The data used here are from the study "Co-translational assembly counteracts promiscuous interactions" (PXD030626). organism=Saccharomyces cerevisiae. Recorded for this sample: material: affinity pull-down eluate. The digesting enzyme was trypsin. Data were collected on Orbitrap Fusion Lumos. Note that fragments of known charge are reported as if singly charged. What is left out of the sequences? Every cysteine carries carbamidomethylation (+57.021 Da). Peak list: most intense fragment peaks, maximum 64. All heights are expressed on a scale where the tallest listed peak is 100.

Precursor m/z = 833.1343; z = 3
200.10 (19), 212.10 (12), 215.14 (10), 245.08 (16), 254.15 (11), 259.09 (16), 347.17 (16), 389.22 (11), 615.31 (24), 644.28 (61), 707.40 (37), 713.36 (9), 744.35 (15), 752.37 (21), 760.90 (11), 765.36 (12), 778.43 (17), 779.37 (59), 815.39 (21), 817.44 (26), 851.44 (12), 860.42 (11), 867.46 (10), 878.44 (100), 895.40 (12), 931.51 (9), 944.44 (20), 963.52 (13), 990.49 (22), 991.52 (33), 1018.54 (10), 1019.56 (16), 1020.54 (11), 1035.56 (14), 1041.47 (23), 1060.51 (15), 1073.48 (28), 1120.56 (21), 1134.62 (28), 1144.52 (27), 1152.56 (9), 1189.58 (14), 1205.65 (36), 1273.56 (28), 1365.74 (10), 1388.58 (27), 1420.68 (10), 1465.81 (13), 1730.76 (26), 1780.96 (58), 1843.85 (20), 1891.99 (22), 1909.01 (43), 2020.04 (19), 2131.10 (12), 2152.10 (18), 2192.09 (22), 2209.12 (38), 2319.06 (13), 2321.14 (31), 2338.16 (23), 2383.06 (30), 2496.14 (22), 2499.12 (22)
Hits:
1. VPGVETANVASLNLLQLAPGAHLGR, 90%
Elemental formula: C110H185N33O33; Monoisotopic mass: 2496.3813 Da; Explained intensity: 6%; Bond coverage: 5 of 24; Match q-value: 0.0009; Cleavage: one end was not made by the enzyme
Explained peaks: 254.15: b3 | 707.40: y7 | 778.43: y8 | 867.46: b9 | 1365.74: b14